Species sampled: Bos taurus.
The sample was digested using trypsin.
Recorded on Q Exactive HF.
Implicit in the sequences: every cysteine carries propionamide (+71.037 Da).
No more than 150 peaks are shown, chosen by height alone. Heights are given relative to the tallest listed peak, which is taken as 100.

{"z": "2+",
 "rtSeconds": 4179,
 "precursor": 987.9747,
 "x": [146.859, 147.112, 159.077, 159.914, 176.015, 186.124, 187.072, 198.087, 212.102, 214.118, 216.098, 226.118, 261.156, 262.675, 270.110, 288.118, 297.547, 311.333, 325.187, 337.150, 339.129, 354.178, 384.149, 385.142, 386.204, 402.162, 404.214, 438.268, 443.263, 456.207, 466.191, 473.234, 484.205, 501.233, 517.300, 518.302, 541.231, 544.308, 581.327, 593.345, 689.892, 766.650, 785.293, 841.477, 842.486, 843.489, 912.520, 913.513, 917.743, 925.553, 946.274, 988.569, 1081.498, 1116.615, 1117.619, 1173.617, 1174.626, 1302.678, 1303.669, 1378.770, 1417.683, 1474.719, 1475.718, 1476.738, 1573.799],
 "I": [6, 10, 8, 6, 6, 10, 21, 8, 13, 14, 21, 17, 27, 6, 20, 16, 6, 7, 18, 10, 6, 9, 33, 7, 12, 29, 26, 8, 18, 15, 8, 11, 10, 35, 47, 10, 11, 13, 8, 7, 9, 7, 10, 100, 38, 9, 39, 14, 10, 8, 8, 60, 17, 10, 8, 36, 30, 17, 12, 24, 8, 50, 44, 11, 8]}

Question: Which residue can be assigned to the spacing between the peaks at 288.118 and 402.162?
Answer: Gap: 114.044 | Match: asparagine (N) | Residue mass: 114.043

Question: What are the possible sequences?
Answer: DATNVGDEGGFAPNILE[+14.0157]NK
Posterior probability: 0.90

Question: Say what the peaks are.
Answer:
841.477 → y7
1474.719 → y14
517.300 → y4
1475.718 → y14 iso1
912.520 → y8
842.486 → y7 iso1
1173.617 → y11
501.233 → b5
384.149 → b4-18
1174.626 → y11 iso1
402.162 → b4
261.156 → y2
404.214 → y3
216.098 → int(TN)
187.072 → b2
270.110 → b3-18
325.187 → int(PNI)
1302.678 → y12
288.118 → b3
214.118 → int(NV)
212.102 → int(PN)
386.204 → y3-18
541.231 → b6-17
473.234 → a5
147.112 → y1
186.124 → int(NV-28)
518.302 → y4 iso1
785.293 → b8-17
1116.615 → y10
484.205 → b5-17
843.489 → y7 iso2
198.087 → int(TN-18)
438.268 → int(PNIL)
1117.619 → y10 iso1
1573.799 → y15
159.077 → a2
581.327 → int(PNILE[+14.0157])
1417.683 → y13
385.142 → b4-17

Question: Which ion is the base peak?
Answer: It is y7 at m/z 841.477: the last 7 residues (PNILENK), charge 1+.